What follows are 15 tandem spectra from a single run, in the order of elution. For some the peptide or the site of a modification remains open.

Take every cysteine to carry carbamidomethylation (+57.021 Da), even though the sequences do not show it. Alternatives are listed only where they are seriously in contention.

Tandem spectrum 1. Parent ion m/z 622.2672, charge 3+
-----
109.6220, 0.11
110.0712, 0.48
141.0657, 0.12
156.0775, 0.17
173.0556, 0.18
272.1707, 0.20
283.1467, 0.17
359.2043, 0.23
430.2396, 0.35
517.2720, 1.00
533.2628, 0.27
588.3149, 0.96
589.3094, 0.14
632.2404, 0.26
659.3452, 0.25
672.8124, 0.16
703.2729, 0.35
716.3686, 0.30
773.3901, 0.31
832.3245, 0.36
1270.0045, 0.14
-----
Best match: KGCGDGGAESGDGGAASASPR via the M+1 peak - secure
Modified residues: only the fixed ones
Elemental formula: C70H114N26O32S
Neutral mass: 1863.780 Da (M+1 peak)
Peak identities:
173.06 → GD internal
272.17 → y2
359.20 → y3
430.24 → y4
517.27 → y5
588.31 → y6
632.24 → b7
659.35 → y7
703.27 → b8
716.37 → y8
773.39 → y9
832.32 → b9

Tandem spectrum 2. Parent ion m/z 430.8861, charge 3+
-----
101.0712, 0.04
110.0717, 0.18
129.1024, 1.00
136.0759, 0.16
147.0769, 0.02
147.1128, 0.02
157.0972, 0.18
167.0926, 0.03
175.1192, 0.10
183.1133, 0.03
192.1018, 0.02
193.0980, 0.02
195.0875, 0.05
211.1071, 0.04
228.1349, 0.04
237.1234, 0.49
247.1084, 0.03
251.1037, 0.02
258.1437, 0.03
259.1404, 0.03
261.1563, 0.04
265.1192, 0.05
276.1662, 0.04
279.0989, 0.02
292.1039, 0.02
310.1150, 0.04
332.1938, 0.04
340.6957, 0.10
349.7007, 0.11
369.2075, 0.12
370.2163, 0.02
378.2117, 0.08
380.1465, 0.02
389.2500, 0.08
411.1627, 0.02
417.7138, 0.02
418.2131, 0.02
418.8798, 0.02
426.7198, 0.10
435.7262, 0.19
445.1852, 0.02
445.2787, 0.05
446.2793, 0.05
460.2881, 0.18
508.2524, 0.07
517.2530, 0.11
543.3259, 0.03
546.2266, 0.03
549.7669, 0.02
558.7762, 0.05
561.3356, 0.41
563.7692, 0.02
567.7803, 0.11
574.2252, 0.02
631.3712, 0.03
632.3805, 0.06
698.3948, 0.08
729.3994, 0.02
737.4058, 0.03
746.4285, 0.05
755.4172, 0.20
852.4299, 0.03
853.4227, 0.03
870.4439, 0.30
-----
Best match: GVTYDGHTALTR - secure
Modified residues: none
Elemental formula: C55H87N17O19
Mass error: +0.0 ppm
Neutral mass: 1289.636 Da
Peptide ends: one end was not made by the enzyme
Peak identities:
110.07 → immonium H
129.10 → a2
136.08 → immonium Y
157.10 → b2
167.09 → GH-CO internal
175.12 → y1
195.09 → GH internal
237.12 → TY-CO internal
247.11 → TY-H2O internal
251.10 → YD-CO internal
258.14 → b3
259.14 → y2-NH3
265.12 → TY internal
276.17 → y2
279.10 → YD internal
310.12 → DGH internal
340.70 → y6-H2O 2+
349.70 → y6 2+
369.21 → y7-H2O 2+
378.21 → y7 2+
380.15 → TYD internal
389.25 → y3
411.16 → DGHT internal
426.72 → y8-H2O 2+
435.73 → y8 2+
460.29 → y4
517.25 → y9 2+
543.33 → y5-H2O
549.77 → b11-H2O 2+
561.34 → y5
567.78 → y10 2+
698.39 → y6
737.41 → y7-H2O
755.42 → y7
852.43 → y8-H2O
853.42 → y8-NH3
870.44 → y8

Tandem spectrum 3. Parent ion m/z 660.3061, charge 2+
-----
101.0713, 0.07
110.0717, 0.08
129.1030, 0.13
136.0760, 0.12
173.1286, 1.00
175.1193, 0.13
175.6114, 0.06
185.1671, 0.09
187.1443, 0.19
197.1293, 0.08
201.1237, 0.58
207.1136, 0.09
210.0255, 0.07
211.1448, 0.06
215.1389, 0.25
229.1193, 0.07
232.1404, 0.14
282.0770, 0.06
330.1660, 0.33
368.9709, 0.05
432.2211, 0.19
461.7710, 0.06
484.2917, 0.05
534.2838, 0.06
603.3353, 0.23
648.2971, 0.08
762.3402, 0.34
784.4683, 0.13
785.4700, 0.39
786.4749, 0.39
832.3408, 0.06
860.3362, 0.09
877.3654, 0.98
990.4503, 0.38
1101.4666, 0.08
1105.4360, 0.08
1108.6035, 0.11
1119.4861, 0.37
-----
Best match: TVEIN(+0.98)NTDAEGR - secure
Modified residues: deamidation on N5
Elemental formula: C52H86N16O24
Mass error: -1.8 ppm
Protein: Probable aminopeptidase NPEPL1 (NPEPL1, Q8NDH3)
Neutral mass: 1318.598 Da
Peak identities:
173.13 → a2
175.12 → y1
201.12 → b2
229.12 → VE internal
232.14 → y2
330.17 → b3
432.22 → y4
648.30 → y6
762.34 → y7
860.34 → y8-NH3
877.37 → y8
990.45 → y9
1119.49 → y10

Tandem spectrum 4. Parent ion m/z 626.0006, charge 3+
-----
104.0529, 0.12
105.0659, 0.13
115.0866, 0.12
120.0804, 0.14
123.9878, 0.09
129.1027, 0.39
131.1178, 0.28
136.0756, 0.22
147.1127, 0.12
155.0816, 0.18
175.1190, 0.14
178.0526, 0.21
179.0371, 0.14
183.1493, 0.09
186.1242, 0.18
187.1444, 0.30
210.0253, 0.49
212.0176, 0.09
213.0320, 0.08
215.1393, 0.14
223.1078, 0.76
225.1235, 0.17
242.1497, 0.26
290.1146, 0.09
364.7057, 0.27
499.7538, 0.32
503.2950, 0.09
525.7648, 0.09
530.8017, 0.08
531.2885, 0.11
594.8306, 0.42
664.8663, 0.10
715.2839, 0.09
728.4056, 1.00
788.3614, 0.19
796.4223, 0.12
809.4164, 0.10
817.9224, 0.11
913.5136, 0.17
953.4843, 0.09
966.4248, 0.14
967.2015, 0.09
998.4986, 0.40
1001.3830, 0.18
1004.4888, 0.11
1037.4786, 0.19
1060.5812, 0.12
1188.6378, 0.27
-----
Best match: LQTGMRGAFGKPQGTVAR via the M+1 peak - favoured
Neutral mass: 1874.980 Da (M+1 peak)
Peak identities:
104.05 → immonium M
120.08 → immonium F
175.12 → y1
225.12 → b2-NH3
242.15 → b2
290.11 → TGM internal
364.71 → y7 2+
503.30 → y5
530.80 → y10 2+
594.83 → y12 2+
728.41 → y7
913.51 → y9
1060.58 → y10
1188.64 → y12

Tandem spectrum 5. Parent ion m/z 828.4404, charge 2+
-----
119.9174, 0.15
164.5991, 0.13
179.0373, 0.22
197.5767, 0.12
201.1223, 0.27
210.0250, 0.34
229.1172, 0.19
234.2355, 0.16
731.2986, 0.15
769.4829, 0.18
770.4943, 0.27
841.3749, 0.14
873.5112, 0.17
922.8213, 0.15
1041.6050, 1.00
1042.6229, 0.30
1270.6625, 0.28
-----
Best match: DLRN(+0.98)DPATINELRK - uncertain or DLRNDPATINELRK via the M+1 peak - outside chance
Neutral mass: 1654.866 Da
Peak identities (first sequence):
201.12 → a2
229.12 → b2
873.51 → y7
1041.61 → y9

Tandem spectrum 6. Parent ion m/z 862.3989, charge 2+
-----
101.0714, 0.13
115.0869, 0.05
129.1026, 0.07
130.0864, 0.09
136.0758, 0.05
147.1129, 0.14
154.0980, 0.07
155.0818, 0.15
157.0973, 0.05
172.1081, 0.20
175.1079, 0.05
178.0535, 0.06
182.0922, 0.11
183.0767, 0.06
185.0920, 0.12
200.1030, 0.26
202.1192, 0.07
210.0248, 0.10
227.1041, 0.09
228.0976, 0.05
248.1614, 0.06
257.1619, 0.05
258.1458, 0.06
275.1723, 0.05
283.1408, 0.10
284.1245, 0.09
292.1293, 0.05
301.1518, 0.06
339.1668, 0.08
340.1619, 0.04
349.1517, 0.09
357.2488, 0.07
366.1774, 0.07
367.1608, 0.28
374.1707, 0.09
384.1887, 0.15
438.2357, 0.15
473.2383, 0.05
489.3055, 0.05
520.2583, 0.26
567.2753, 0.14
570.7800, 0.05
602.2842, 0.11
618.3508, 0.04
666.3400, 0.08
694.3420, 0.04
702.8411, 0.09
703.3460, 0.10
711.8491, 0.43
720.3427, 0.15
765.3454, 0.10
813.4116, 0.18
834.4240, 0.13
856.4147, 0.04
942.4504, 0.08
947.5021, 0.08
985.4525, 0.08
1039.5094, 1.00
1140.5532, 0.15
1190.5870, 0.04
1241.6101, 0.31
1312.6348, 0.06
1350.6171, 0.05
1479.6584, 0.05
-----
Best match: SRECDQLSEELQTK via the M+1 peak - probable
Modified residues: only the fixed ones
Elemental formula: C68H115N21O29S
Neutral mass: 1722.783 Da (M+1 peak)
Peak identities:
101.07 → immonium Q
129.10 → y1-H2O
130.09 → y1-NH3
147.11 → y1
248.16 → y2
489.31 → y4
618.35 → y5
834.42 → y7
947.50 → y8
1190.59 → y10
1350.62 → y11
1479.66 → y12

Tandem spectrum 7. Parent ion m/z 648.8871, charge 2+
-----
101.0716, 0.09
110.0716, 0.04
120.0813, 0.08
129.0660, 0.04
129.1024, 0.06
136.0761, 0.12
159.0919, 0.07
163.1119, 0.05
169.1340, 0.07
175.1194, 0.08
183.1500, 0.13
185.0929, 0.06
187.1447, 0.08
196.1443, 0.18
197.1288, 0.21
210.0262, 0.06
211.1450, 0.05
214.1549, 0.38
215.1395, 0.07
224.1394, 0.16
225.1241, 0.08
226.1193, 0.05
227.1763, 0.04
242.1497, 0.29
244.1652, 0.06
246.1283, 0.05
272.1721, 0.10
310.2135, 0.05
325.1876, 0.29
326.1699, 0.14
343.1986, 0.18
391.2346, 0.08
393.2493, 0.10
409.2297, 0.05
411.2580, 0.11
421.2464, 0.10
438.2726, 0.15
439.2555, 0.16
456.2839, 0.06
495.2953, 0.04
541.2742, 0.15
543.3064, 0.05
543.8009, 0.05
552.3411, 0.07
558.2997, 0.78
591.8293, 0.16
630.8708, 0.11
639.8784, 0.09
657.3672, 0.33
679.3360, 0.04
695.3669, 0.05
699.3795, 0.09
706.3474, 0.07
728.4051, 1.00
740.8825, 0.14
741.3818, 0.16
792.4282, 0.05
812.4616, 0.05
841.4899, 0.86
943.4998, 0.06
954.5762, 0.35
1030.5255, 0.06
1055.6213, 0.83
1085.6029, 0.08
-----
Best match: QLTIIAVPQASR - secure
Modified residues: none
Elemental formula: C57H101N17O17
Mass error: +2.7 ppm
Neutral mass: 1295.760 Da
Peptide ends: one end was not made by the enzyme
Peak identities:
101.07 → a1
169.13 → VP-CO internal
175.12 → y1
187.14 → LT-CO internal
197.13 → VP internal
214.15 → a2
215.14 → LT internal
224.14 → b2-H2O
225.12 → b2-NH3
226.12 → PQ internal
227.18 → II internal
242.15 → b2
325.19 → b3-H2O
326.17 → b3-NH3
343.20 → b3
421.25 → y8 2+
438.27 → b4-H2O
439.26 → b4-NH3
456.28 → b4
541.27 → y5-NH3
552.34 → b5-NH3
558.30 → y5
639.88 → p-H2O 2+
657.37 → y6
728.41 → y7
841.49 → y8
954.58 → y9
1055.62 → y10

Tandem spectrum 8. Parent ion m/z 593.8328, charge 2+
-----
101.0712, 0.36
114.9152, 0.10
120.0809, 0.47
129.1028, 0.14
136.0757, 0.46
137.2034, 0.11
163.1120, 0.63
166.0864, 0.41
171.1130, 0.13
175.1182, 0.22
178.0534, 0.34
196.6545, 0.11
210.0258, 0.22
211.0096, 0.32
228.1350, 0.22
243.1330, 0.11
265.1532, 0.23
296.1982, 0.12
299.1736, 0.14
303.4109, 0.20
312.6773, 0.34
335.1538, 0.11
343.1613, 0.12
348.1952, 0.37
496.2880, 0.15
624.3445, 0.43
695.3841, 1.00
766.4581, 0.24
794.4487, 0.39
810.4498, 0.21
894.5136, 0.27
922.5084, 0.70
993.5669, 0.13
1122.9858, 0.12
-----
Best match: REPIQAVQVF - secure
Modified residues: none
Elemental formula: C54H87N15O15
Mass error: +0.4 ppm
Neutral mass: 1185.651 Da
Peptide ends: one end was not made by the enzyme
Peak identities:
101.07 → immonium Q
120.08 → immonium F
166.09 → y1
171.11 → AV internal
228.14 → VQ internal
265.15 → y2
299.17 → QAV internal
312.68 → b5 2+
348.20 → b6 2+
496.29 → b4
624.34 → b5
695.38 → b6
766.46 → a7
794.45 → b7
894.51 → a8
922.51 → b8

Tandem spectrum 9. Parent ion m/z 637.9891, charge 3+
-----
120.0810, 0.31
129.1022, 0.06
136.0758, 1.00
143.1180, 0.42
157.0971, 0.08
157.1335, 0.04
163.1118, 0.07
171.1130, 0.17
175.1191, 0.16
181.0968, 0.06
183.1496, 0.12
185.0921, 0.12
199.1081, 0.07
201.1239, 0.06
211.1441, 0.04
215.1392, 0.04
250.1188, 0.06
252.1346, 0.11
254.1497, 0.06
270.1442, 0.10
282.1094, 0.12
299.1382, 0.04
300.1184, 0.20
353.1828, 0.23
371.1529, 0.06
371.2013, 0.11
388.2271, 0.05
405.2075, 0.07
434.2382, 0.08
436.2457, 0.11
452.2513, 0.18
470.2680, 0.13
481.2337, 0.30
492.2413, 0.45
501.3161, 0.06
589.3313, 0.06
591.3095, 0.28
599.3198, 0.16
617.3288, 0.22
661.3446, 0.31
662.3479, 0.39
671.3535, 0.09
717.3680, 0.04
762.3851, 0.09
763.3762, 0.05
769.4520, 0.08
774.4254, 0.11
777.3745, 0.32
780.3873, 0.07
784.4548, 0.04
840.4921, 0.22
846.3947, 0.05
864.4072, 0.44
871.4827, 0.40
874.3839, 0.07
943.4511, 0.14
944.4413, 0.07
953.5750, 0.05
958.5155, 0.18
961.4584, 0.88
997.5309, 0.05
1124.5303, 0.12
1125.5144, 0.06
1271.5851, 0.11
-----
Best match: AVPTATVFYPSDAVSTER via the M+1 peak - secure
Modified residues: none
Elemental formula: C85H131N21O29
Neutral mass: 1910.945 Da (M+1 peak)
Peak identities:
120.08 → immonium F
136.08 → immonium Y
143.12 → a2
157.10 → PS-CO internal
171.11 → b2
175.12 → y1
181.10 → PT-H2O internal
185.09 → PS internal
199.11 → PT internal
201.12 → TV internal
252.13 → PTA-H2O internal
270.14 → PTA internal
282.11 → PSD-H2O internal
300.12 → PSD internal
405.21 → y3
481.23 → y9 2+
492.24 → y4
591.31 → y5
617.33 → PTATVF internal
662.35 → y6
777.37 → y7
846.39 → y8-H2O
864.41 → y8
943.45 → y9-H2O
944.44 → y9-NH3
961.46 → y9
1124.53 → y10
1271.59 → y11

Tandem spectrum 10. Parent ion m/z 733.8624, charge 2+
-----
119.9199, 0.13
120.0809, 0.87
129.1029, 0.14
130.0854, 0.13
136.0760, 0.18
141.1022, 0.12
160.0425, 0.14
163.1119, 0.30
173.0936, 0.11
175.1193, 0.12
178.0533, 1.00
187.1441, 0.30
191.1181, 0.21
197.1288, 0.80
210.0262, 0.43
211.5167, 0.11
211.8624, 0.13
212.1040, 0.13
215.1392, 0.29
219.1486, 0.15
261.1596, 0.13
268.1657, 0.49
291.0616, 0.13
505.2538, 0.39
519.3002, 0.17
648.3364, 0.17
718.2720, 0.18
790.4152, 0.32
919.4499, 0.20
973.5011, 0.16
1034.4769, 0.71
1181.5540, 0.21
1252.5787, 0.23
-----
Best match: ITAFN(+0.98)EAAEAMLGK - secure
Modified residues: deamidation on N5
Elemental formula: C64H103N15O22S
Mass error: -1.4 ppm
Neutral mass: 1465.710 Da
Peak identities:
120.08 → immonium F
129.10 → y1-H2O
130.09 → y1-NH3
173.09 → TA internal
187.14 → a2
197.13 → b2-H2O
215.14 → b2
268.17 → b3-H2O
519.30 → y5
648.34 → y6
790.42 → y8
919.45 → y9
1034.48 → y10
1181.55 → y11
1252.58 → y12

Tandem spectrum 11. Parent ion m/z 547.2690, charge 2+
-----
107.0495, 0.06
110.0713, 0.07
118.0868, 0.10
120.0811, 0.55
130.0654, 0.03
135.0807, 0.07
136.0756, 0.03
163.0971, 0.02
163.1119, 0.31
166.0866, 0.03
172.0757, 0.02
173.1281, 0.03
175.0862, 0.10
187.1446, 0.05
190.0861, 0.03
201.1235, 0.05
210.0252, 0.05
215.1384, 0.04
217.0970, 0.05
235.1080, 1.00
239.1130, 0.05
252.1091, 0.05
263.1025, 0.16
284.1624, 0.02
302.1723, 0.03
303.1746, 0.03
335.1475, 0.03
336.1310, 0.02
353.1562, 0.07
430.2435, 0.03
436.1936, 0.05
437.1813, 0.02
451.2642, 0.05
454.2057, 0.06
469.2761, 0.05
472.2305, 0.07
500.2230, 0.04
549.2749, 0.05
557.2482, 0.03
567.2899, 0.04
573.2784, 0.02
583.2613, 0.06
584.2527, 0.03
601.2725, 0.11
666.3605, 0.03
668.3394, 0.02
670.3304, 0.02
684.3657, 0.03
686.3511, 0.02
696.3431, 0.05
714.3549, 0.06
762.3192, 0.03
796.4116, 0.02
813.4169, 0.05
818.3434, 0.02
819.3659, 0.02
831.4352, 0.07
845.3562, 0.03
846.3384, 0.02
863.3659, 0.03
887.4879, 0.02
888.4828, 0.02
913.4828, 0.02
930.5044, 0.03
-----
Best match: DFFTNHTLV - secure
Modified residues: none
Elemental formula: C51H72N12O15
Mass error: -0.5 ppm
Protein: Protein-arginine deiminase type-4 (PADI4, Q9UM07)
Neutral mass: 1092.523 Da
Peptide ends: one end was not made by the enzyme
Peak identities:
110.07 → immonium H
118.09 → y1
120.08 → immonium F
187.14 → TL-CO internal
215.14 → TL internal
235.11 → a2
239.11 → HT internal
252.11 → NH internal
263.10 → b2
335.15 → TNH-H2O internal
353.16 → TNH internal
451.26 → y4-H2O
454.21 → TNHT internal
469.28 → y4
500.22 → FTNH internal
666.36 → y6-H2O
684.37 → y6
762.32 → b6
813.42 → y7-H2O
831.44 → y7
845.36 → b7-H2O
846.34 → b7-NH3
863.37 → b7

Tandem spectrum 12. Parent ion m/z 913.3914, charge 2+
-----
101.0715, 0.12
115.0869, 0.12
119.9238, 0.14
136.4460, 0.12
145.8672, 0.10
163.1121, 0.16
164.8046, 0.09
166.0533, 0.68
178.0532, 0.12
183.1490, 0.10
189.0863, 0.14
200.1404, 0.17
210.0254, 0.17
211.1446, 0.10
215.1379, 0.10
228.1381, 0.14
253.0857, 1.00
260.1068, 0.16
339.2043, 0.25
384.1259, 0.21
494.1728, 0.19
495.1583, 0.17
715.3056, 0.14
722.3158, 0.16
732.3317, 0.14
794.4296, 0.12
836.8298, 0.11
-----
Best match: NLQDNFQEDPIQMSM(+15.99) - probable
Modified residues: oxidation on M15
Elemental formula: C75H116N20O29S2
Mass error: +1.3 ppm
Protein: Signal transducer and activator of transcription 1-alpha/beta (STAT1, P42224)
Neutral mass: 1824.768 Da
Peptide ends: one end was not made by the enzyme
Peak identities:
101.07 → immonium Q
166.05 → y1
183.15 → PI-CO internal
189.09 → y2-CH4SO
200.14 → a2
211.14 → PI internal
253.09 → y2
260.11 → QM internal
339.20 → PIQ internal
384.13 → y3
494.17 → y4-H2O
495.16 → y4-NH3
715.31 → b6-NH3
722.32 → y6
732.33 → b6

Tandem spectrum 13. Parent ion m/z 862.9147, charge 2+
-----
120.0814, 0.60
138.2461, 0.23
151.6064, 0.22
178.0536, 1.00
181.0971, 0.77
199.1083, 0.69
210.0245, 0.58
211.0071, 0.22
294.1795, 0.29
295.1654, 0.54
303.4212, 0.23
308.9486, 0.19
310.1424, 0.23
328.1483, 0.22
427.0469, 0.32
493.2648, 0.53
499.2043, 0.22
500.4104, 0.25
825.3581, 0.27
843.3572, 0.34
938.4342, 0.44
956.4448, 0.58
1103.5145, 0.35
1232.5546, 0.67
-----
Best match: VHTTMEGSLFEPTLY - probable
Modified residues: none
Elemental formula: C78H117N17O25S
Mass error: +1.2 ppm
Neutral mass: 1723.815 Da
Peptide ends: one end was not made by the enzyme
Peak identities:
120.08 → immonium F
181.10 → PT-H2O internal
199.11 → PT internal
295.17 → y2
328.15 → EPT internal
493.26 → y4
825.36 → b8-H2O
843.36 → b8
938.43 → b9-H2O
956.44 → b9
1103.51 → b10
1232.55 → b11

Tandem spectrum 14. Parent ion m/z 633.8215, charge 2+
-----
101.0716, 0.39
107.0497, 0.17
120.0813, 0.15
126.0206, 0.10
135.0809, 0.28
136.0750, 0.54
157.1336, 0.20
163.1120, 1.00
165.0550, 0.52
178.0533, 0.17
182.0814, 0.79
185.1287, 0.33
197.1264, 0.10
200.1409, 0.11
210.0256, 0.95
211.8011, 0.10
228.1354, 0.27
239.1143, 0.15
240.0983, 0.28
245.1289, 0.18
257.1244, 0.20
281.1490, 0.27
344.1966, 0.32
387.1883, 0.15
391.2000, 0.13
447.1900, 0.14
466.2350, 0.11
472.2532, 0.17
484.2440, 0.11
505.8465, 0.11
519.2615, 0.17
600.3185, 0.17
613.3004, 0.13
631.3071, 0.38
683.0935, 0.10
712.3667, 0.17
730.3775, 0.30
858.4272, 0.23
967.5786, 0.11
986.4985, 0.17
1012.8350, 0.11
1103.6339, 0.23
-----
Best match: LADSPFVQQVY - secure
Modified residues: none
Elemental formula: C59H87N13O18
Mass error: -0.6 ppm
Neutral mass: 1265.628 Da
Peptide ends: one end was not made by the enzyme
Peak identities:
101.07 → immonium Q
120.08 → immonium F
136.08 → immonium Y
157.13 → a2
182.08 → y1
185.13 → b2
281.15 → y2
344.20 → PFV internal
387.19 → b4
391.20 → y3-H2O
447.19 → DSPF internal
466.24 → b5-H2O
472.25 → PFVQ internal
484.24 → b5
600.32 → PFVQQ internal
613.30 → b6-H2O
631.31 → b6
712.37 → b7-H2O
730.38 → b7
858.43 → b8
986.50 → b9

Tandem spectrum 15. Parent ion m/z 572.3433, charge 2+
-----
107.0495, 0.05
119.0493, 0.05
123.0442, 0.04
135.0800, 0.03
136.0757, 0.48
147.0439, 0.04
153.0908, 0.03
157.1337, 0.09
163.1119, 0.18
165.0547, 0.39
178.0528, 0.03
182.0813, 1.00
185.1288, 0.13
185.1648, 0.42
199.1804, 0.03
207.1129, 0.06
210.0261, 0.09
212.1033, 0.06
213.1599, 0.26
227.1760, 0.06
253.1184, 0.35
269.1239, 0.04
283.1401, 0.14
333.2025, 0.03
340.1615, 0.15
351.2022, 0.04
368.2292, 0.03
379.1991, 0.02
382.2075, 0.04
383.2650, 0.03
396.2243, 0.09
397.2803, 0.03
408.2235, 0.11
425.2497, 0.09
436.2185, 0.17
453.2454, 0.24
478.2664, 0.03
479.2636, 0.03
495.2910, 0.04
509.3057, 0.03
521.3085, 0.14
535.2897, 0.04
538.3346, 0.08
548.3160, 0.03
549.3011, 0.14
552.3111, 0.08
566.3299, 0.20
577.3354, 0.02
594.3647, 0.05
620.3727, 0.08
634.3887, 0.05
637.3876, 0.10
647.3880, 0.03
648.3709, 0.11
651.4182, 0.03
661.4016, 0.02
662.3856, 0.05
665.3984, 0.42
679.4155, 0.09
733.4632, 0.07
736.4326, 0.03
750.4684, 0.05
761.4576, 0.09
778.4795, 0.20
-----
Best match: VILGPNAILAY - secure
Modified residues: none
Elemental formula: C55H90N12O14
Mass error: +1.8 ppm
Neutral mass: 1142.672 Da
Peptide ends: one end was not made by the enzyme
Peak identities:
136.08 → immonium Y
157.13 → AI-CO internal
182.08 → y1
185.13 → AI internal
185.16 → a2
199.18 → IL-CO internal
212.10 → PN internal
213.16 → b2
227.18 → IL internal
253.12 → y2
269.12 → GPN internal
283.14 → PNA internal
340.16 → GPNA internal
382.21 → LGPN internal
383.27 → b4
396.22 → PNAI internal
509.31 → PNAIL internal
577.34 → b6-NH3
594.36 → b6
647.39 → b7-H2O
648.37 → b7-NH3
665.40 → b7
761.46 → b8-NH3
778.48 → b8

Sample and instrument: Digested with trypsin. Fragment spectra were generated by HCD and measured on Q Exactive.